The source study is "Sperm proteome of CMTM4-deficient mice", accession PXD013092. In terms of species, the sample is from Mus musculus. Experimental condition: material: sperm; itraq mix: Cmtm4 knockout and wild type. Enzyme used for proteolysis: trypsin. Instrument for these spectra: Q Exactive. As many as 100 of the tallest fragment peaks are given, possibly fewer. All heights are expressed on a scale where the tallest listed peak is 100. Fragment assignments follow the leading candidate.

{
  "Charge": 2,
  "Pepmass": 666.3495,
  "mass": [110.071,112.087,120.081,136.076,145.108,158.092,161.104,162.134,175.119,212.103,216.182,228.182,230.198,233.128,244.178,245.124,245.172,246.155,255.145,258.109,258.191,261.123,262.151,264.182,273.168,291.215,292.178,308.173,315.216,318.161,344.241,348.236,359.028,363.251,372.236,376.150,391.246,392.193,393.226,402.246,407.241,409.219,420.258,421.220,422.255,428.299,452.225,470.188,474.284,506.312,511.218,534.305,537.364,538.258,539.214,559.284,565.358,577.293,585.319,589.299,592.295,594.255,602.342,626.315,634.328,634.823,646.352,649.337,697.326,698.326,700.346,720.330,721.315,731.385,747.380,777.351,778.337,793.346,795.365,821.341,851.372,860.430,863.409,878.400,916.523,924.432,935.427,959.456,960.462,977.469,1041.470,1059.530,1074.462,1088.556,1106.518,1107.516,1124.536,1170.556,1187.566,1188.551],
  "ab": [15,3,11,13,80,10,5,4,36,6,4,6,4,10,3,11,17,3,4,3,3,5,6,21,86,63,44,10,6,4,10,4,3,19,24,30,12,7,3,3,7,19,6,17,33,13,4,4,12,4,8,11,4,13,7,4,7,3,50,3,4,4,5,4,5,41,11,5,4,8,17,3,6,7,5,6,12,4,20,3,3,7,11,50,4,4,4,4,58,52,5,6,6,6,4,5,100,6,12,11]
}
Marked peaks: 291.215 [y1 +K(+144.10)] | 422.255 [y2 +M] | 585.319 [y3 +Y] | 700.346 [y4 +D] | 863.409 [y5 +Y] | 960.462 [y6 +P] | 1059.530 [y7 +V] | 273.168 [b1 +(+144.10)-Q] | 372.236 [b2 +V] | 747.380 [b5 +PYD] | 245.172 [a1] | 344.241 [a2] | 376.150 [int PYD] | 539.214 [int PYDY] | 136.076 [Y immonium] | 145.108 [tag ion]
Best hit: (+144.10)-QVPYDYMK(+144.10)
Match confidence: confident
Mods: an iTRAQ 4-plex tag on the N-terminus and an iTRAQ 4-plex tag on K8
Calculated monoisotopic mass: 1330.6835 Da
Intensity explained: 37%
Cleavages seen: 7 of 7
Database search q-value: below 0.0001